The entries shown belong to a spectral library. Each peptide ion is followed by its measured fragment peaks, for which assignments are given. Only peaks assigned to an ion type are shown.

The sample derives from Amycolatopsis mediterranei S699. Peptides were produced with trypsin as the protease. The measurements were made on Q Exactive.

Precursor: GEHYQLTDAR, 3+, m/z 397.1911
(84.045 22) = immonium E-H2O
(86.097 53) = immonium L/I
(101.071 4) = immonium Q
(110.071 51) = immonium H
(112.087 5) = immonium R-NH3
(136.076 46) = immonium Y
(158.092 9) = y(1)-NH3
(159.076 8) = a(2)
(175.119 30) = y(1)
(181.097 3) = y(3)^2
(187.071 4) = b(2)
(229.129 7) = y(2)-NH3
(231.618 3) = y(4)^2
(246.156 100) = y(2)
(267.109 3) = int(EH)
(273.134 4) = int(HY-CO)
(292.128 6) = int(YQ)
(301.129 6) = int(HY)
(306.118 9) = b(3)-H2O
(324.129 23) = b(3)
(361.182 47) = y(3)
(429.187 5) = int(HYQ)
(459.198 8) = a(4)
(462.230 39) = y(4)
(487.193 11) = b(4)
(557.301 4) = y(5)-H2O
(575.316 12) = y(5)
(587.252 4) = a(5)
(615.251 20) = b(5)
Reliability: 0.99

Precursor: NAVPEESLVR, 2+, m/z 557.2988
(84.045 2) = immonium E-H2O
(86.097 5) = immonium L/I
(158.092 18) = a(2)
(173.128 3) = int(SL-CO)
(175.119 8) = y(1)
(186.087 32) = b(2)
(199.108 2) = int(PE-CO)
(201.124 2) = int(SL)
(227.103 2) = int(PE)
(257.161 2) = a(3)
(267.145 5) = b(3)-H2O
(268.128 8) = b(3)-NH3
(274.185 1) = y(2)
(285.155 31) = b(3)
(356.146 2) = int(PEE)
(415.223 16) = y(7)^2
(464.760 1) = y(8)^2
(474.302 4) = y(4)
(603.345 8) = y(5)
(655.327 1) = int(PEESLV)
(732.388 4) = y(6)
(812.419 3) = y(7)-NH3
(829.440 100) = y(7)
(928.508 6) = y(8)
Reliability: 0.99

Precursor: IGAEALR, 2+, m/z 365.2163
(84.045 15) = immonium E-H2O
(86.097 100) = immonium L/I
(102.055 6) = immonium E
(143.118 25) = a(2)
(158.091 5) = y(1)-NH3
(171.113 8) = b(2)
(175.119 31) = y(1)
(214.155 9) = a(3)
(258.108 8) = int(GAE)
(356.210 8) = precursor-H2O^2
(359.239 18) = y(3)
(488.285 15) = y(4)
(559.321 6) = y(5)
(616.336 15) = y(6)
Reliability: 0.85
Close rivals: AADLIAR, probability 0.05